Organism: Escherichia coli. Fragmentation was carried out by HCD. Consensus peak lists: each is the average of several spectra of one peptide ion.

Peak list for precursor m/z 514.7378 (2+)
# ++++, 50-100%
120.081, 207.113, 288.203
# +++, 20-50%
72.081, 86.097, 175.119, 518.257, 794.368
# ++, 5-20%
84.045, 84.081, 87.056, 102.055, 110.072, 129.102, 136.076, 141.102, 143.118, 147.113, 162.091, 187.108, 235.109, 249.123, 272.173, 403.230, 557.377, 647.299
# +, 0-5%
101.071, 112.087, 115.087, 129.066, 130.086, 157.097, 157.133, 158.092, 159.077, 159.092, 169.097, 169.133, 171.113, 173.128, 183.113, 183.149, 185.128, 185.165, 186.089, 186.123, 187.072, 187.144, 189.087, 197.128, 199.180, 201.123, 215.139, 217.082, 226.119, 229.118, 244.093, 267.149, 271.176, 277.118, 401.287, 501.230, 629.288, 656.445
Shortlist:
1) SFFEN[+0.9840]DLR [almost certain]
Mods: deamidation on N5 | Theoretical neutral mass: 1027.4611 Da | Intensity explained: 68%
Annotated peaks: y1 (175.12), y2 (288.20), y3 (403.23), y4 (518.26), y5 (647.30), y6 (794.37), b2 (235.11), y1-NH3 (158.09), y2-NH3 (271.18), y4-NH3 (501.23), y5-H2O (629.29), a2 (207.11), internal DL-CO (201.12), internal DL (229.12), internal FE-CO (249.12), internal FE (277.12), immonium E-H2O (84.05), immonium L/I (86.10), immonium E (102.06), immonium R-NH3 (112.09), immonium F (120.08)